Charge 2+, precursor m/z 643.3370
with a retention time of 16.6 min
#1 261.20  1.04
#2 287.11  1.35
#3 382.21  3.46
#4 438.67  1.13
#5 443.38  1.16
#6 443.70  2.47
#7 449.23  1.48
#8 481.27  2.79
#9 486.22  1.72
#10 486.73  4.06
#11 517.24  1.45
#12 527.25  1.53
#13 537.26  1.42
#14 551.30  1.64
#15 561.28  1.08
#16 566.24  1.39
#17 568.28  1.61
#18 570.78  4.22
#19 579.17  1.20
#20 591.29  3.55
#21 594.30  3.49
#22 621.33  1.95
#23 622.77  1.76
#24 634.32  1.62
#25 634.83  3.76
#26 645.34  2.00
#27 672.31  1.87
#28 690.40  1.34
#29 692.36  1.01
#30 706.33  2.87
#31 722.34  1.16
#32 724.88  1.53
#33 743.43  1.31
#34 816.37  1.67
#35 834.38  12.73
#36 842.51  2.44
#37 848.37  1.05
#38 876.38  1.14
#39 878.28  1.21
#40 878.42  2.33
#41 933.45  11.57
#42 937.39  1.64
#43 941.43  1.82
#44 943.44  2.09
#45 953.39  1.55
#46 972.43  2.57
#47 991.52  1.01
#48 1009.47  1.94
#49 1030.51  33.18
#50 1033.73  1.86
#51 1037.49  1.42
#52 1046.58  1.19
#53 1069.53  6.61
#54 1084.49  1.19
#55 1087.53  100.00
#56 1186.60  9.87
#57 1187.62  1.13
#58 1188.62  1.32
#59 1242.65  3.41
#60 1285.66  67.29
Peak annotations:
y10: 1087.53
prec: 1285.66
y9: 1030.51
y7: 834.38
y8: 933.45
y11: 1186.60
y10-H2O: 1069.53
prec-NH3^2+: 634.83
y5: 591.29
internal GPVQ: 382.21
y6: 706.33
b10-NH3: 1009.47
y7-H2O: 816.37
prec-H2O^2+: 634.32
Putative peptide: VVGPVQDDQ(deam)SLK, 0.90
PTMs: deamidation on Q9 | Chemical formula: C55H92N14O21 | Error: +2.6 ppm | Cleavages seen: 7 of 11 | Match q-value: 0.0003 | Neutral mass: 1284.659 Da | Residues whose order the peaks leave open: D8-K12

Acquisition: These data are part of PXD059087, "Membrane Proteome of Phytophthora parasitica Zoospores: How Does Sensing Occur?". The material is from Phytophthora nicotianae. Sample details: material: zoospore cell body membrane fraction; time: zoospore stage; medium: V8 liquid medium, then 2% water agar for 7 days, zoospores released in water; extract: membrane-enriched (Mem-PER), SDS-PAGE gel band in-gel tryptic digest. The protease used was trypsin. Instrument = timsTOF Pro.